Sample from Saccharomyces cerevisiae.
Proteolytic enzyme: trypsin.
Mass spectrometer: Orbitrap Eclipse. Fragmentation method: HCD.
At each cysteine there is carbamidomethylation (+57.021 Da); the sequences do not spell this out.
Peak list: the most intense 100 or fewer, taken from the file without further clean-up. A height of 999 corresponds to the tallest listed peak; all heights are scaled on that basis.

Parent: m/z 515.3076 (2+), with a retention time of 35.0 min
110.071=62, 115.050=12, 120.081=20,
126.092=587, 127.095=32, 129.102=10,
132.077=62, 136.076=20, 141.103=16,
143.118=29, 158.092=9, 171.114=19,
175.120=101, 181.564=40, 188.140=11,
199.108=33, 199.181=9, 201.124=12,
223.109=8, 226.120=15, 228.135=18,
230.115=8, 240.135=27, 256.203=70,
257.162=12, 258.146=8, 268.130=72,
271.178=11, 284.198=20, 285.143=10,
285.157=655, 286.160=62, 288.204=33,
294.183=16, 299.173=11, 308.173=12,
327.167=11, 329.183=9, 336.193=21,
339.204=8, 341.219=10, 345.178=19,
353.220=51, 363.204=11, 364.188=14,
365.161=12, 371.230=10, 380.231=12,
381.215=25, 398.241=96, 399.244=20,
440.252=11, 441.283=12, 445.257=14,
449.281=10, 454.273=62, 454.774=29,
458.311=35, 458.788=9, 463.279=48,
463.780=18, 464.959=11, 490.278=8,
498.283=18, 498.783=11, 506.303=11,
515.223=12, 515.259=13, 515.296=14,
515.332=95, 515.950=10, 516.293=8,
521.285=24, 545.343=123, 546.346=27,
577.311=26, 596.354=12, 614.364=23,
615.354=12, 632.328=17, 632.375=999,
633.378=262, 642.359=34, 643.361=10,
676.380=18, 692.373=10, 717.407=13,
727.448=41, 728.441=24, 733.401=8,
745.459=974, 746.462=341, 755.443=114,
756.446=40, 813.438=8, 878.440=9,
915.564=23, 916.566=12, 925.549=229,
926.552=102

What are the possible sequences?
NK(ac)ISSK(ac)LR
Reliability: 90%

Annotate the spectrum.
immonium K(ac)-NH3: 126.09
immonium K(ac)-NH3 isotope: 127.10
immonium K(ac): 143.12
y1-NH3+: 158.09
y1+: 175.12
internal IS: 201.12
internal SK(ac)-H2O: 240.14
internal K(ac)I-CO: 256.20
a2+: 257.16
internal SK(ac): 258.15
b2-NH3+: 268.13
y2-NH3+: 271.18
internal K(ac)I: 284.20
b2+: 285.16
b2+ isotope: 286.16
y2+: 288.20
internal SSK(ac)-H2O: 327.17
internal SSK(ac): 345.18
internal K(ac)IS-H2O: 353.22
internal K(ac)IS: 371.23
b3-H2O+: 380.23
b3-NH3+: 381.22
b3+: 398.24
b3+ isotope: 399.24
y3-NH3+: 441.28
y7-H2O++: 449.28
y3+: 458.31
precursor-H2O++: 506.30
y4+: 545.34
y4+ isotope: 546.35
y5-H2O+: 614.36
y5-NH3+: 615.35
y5+: 632.38
y5+ isotope: 633.38
y6-H2O+: 727.45
y6+: 745.46
y6+ isotope: 746.46
y7+: 915.56
y7+ isotope: 916.57

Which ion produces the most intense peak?
m/z: 632.375 | Ion: y5+ | Description: the last 5 residues (SSKLR), charge 1+

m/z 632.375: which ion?
m/z 632.375 is identified as y5+, representing the last 5 residues (SSKLR), charge 1+.